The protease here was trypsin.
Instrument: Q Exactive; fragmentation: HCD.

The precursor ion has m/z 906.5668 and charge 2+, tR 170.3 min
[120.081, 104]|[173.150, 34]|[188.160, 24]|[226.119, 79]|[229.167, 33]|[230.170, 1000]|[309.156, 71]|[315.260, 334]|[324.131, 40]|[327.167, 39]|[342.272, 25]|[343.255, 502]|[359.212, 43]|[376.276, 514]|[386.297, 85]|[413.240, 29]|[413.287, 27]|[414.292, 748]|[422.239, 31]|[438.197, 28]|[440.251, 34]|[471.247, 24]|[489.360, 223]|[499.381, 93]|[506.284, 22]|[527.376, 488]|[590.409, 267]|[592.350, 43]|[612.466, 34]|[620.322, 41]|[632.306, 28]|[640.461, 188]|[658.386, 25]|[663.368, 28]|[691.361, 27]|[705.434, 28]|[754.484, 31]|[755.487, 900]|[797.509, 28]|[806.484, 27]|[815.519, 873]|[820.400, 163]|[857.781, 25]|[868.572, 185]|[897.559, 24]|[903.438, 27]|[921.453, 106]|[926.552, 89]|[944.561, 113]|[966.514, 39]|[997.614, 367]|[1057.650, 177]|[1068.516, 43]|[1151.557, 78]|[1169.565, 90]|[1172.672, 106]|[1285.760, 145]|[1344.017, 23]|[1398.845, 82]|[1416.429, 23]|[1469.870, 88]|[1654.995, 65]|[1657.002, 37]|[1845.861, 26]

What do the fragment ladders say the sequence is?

The neutral mass of the precursor (m/z 906.5668, 2+) is 1811.119 Da.

y fragments, read from the C-terminus, starting with one water and one proton (19.018):
y1 376.276: +357.258 = K(+229.16)
y2 489.360: +113.084 = L/I
y3 590.409: +101.049 = T
y5 815.519: +225.110 = a gap that fits P + Q (order open)
y6 944.561: +129.042 = E
y7 1057.650: +113.089 = L/I
y8 1172.672: +115.022 = D
y9 1285.760: +113.088 = L/I
y10 1398.845: +113.085 = L/I
y11 1469.870: +71.025 = A
From: last y ion; to: whole peptide (MH+); difference: 342.26 = L/I with the terminal +229.16

b series from the N-terminal end, starting value H+ (1.007):
b1 343.255: +342.248 = L/I with the terminal +229.16
b2 414.292: +71.037 = A
b3 527.376: +113.084 = L/I
b4 640.461: +113.085 = L/I
b5 755.487: +115.026 = D
b6 868.572: +113.085 = L/I
b7 997.614: +129.042 = E

What the steps support is [+229.1629]-LALLDLE<gap 225.110>TLK[+229.1629]; they leave the rest open. L = Leu or Ile.

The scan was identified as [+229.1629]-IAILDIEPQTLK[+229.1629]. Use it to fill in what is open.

The gap of 225.110 is PQ, calculated 225.111.
Peptide mass: 1811.117 Da (calculated).

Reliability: 0.99
Annotation: 226.12 -> int PQ, 230.17 -> whole tag, 309.16 -> int PQT-H2O, 315.26 -> a1, 327.17 -> int PQT, 343.26 -> b1, 376.28 -> y1, 386.30 -> a2, 413.24 -> int AILD, 414.29 -> b2, 440.25 -> int PQTL, 471.25 -> int LDIE, 489.36 -> y2, 499.38 -> a3, 527.38 -> b3, 590.41 -> y3, 612.47 -> a4, 640.46 -> b4, 755.49 -> b5, 797.51 -> y5-H2O, 815.52 -> y5, 868.57 -> b6, 897.56 -> precursor-H2O(2+), 926.55 -> y6-H2O, 944.56 -> y6, 997.61 -> b7, 1057.65 -> y7, 1172.67 -> y8, 1285.76 -> y9, 1398.85 -> y10, 1469.87 -> y11
Likely interfering peptide: [+229.1629]-EFNAETFTFHADIC[+57.0215]TLSEK[+229.1629] (3+), giving 506.28 -> b2, 592.35 -> y3, 620.32 -> b3, 691.36 -> b4, 705.43 -> y4, 806.48 -> y5, 820.40 -> b5, 921.45 -> b6, 966.51 -> y6, 1068.52 -> b7, 1169.57 -> b8